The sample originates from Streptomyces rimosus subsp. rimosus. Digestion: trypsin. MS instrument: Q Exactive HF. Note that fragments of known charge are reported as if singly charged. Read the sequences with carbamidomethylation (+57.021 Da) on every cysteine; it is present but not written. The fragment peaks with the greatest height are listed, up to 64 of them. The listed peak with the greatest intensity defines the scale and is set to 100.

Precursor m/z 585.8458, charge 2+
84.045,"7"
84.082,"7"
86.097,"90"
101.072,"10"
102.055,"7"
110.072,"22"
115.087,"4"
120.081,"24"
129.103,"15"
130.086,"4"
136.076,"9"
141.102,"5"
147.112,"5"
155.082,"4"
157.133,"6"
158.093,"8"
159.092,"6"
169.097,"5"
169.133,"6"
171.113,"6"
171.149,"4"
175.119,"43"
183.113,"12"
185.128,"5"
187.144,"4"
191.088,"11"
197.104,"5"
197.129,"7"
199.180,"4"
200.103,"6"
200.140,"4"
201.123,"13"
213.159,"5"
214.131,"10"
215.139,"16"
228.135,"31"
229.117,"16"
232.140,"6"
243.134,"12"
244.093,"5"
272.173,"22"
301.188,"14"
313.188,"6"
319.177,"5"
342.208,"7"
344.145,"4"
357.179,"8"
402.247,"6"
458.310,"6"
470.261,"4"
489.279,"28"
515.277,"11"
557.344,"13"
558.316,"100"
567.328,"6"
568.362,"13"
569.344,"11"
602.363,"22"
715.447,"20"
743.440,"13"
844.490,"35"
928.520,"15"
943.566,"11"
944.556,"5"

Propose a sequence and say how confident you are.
{"GAVVELLSAVGR": 0.99}

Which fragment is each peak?
84.045 immonium E-H2O
86.097 immonium L/I
101.072 a2
102.055 immonium E
158.093 y1-NH3
175.119 y1
200.140 a3
214.131 y2-H2O
228.135 b3
232.140 y2
402.247 y4
489.279 y5
602.363 y6
715.447 y7
844.490 y8
943.566 y9

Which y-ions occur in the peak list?
y1, y2, y4, y5, y6, y7, y8 and y9.

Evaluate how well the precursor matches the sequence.
The calculated m/z is 585.8457, so the error is +0.2 ppm.

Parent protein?
2-amino-4-hydroxy-6-hydroxymethyldihydropteridine diphosphokinase (folK, A0ABY3Z321), residues 171 to 182.

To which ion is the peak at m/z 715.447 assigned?
m/z: 715.447 | Ion: y7 | Description: the last 7 residues (LLSAVGR), charge 1+